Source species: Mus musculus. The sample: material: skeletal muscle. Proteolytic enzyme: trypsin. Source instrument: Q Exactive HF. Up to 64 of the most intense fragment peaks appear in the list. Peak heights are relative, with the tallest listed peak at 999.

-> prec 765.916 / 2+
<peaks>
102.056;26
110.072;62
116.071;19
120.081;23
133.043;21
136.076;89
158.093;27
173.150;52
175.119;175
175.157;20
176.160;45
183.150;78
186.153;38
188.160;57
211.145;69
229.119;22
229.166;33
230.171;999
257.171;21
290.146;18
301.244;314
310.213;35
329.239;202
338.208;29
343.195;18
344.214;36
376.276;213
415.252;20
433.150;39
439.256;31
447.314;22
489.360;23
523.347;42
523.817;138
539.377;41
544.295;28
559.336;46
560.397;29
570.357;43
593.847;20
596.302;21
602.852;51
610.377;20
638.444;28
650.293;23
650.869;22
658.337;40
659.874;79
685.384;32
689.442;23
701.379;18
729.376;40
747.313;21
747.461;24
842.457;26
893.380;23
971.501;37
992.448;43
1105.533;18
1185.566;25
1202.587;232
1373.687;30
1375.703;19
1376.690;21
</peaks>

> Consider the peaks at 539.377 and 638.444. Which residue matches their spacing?
The step is 99.067; valine (V) has residue mass 99.068 and matches it.

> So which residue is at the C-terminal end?
R, arginine.

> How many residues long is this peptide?
It contains 11 residues.

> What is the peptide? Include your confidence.
* (tmt)-VPIVENSLC(cam)DR	secure

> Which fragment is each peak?
102.056  immonium E
133.043  immonium C(cam)
158.093  y1-NH3
175.119  y1
230.171  tag ion
290.146  y2
301.244  a1
310.213  internal PIV
329.239  b1
433.150  y3-NH3
439.256  internal PIVE
539.377  b3
638.444  b4
650.293  y5
747.313  y6-NH3
893.380  y7
992.448  y8
1105.533  y9
1185.566  y10-NH3
1202.587  y10
Further peaks fit a co-eluting peptide: (tmt)-NAENAIEALK(tmt), 2+, precursor 765.95. Ions: y1 376.276, b2 415.252, y2 489.360, b3 544.295, y3 560.397, b4 658.337, y4 689.442, b5 729.376, b6 842.457, b7 971.501